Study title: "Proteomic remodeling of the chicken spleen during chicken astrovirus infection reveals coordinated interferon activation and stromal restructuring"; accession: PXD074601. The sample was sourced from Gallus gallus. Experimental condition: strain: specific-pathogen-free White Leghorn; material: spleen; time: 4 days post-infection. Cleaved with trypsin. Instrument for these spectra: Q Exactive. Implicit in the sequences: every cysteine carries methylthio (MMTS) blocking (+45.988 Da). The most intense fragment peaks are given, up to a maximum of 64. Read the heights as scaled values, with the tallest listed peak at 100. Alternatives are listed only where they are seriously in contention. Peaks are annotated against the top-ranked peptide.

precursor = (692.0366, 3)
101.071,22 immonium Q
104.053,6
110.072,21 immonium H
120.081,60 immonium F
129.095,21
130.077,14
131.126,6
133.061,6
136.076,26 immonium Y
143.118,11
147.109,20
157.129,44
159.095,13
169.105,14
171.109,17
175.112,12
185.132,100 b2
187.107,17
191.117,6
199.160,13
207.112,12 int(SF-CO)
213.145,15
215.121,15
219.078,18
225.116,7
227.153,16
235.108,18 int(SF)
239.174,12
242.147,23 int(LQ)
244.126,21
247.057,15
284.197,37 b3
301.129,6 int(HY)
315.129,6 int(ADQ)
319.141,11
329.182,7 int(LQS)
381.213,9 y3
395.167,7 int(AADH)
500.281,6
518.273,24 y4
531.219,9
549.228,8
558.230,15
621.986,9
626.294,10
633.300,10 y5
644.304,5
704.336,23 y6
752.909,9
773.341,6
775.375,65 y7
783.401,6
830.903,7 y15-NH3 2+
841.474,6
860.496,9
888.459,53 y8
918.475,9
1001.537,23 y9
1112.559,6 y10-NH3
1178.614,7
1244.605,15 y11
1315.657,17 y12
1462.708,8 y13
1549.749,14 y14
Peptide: IAVLQSFADQLIAADHYAK
Reliability: 99%
Calculated monoisotopic mass: 2073.0895 Da
Error: -0.7 ppm
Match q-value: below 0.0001
Protein: Spectrin alpha chain, non-erythrocytic 1 (SPTAN1, P07751)
Protein positions: 1501-1519
Taxon: Gallus gallus
Observed mass: 2073.088 Da
Order not shown by the fragments: I1-A2, L4-Q5, D9-Q10, Y17-K19